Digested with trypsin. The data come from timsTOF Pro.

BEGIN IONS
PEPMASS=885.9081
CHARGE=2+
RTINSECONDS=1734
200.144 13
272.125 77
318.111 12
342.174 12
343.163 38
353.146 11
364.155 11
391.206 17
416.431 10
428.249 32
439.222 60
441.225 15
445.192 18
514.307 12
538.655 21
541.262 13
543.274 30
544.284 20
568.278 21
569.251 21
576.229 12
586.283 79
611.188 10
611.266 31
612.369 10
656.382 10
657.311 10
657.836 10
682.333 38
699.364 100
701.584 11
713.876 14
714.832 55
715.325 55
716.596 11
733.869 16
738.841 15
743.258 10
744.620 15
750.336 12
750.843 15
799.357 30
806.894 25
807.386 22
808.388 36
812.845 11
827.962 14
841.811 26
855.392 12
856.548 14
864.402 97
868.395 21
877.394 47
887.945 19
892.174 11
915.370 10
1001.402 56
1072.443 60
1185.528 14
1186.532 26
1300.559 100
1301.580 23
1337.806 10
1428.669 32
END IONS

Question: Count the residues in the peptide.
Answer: Residues: 16.

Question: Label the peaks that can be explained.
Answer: 272.125 is b2, 343.163 is b3, 428.249 is int. LAKD, 439.222 is y3, 568.278 is b5-H2O, 569.251 is b5-NH3, 586.283 is b5, 611.266 is y5, 682.333 is b6-NH3, 699.364 is b6, 714.832 is y13(2+), 750.336 is y14(2+), 750.843 is y14(2+) M+1, 799.357 is y7, 806.894 is y15(2+), 812.845 is b15(2+), 877.394 is parent-NH3(2+), 1001.402 is y9, 1072.443 is y10, 1185.528 is y11, 1300.559 is y12, 1428.669 is y13

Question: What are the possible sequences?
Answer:
* [Carbamyl]-DLAKDIASDTSGDYEK - 0.85

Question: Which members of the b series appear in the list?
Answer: b2, b3, b5, b6 and b15.